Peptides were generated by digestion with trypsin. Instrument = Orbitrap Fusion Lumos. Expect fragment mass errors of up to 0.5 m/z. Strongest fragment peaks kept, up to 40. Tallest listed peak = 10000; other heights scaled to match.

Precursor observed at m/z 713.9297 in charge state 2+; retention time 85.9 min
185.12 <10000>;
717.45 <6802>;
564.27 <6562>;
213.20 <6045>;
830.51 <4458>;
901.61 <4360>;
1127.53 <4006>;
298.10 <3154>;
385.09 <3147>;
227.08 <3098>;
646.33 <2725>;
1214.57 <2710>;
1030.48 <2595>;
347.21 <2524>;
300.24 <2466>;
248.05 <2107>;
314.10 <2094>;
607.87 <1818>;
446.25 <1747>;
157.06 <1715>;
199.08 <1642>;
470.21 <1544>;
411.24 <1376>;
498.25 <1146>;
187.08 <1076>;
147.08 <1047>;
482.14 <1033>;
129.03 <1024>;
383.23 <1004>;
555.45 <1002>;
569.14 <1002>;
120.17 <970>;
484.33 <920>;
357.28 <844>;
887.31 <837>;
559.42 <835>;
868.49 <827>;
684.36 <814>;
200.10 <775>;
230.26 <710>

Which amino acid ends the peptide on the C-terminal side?
That is lysine (K).

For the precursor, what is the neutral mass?
1425.845 Da. Working: subtract the proton mass 1.00728 from the m/z, then multiply by 2.

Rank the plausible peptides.
LVSPEAIASLVVTK
P(correct): 99%

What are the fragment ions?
[(129.03, "y1-H2O"), (147.08, "y1"), (185.12, "a2"), (213.20, "b2"), (230.26, "y2-H2O"), (248.05, "y2"), (300.24, "b3"), (347.21, "y3"), (446.25, "y4"), (498.25, "a5"), (555.45, "y11-H2O++"), (559.42, "y5"), (564.27, "y11++"), (607.87, "y12++"), (646.33, "y6"), (717.45, "y7"), (830.51, "y8"), (868.49, "b9"), (901.61, "y9"), (1030.48, "y10"), (1127.53, "y11"), (1214.57, "y12")]

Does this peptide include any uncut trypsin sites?
No.

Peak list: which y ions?
y1, y2, y3, y4, y5, y6, y7, y8, y9, y10, y11 and y12.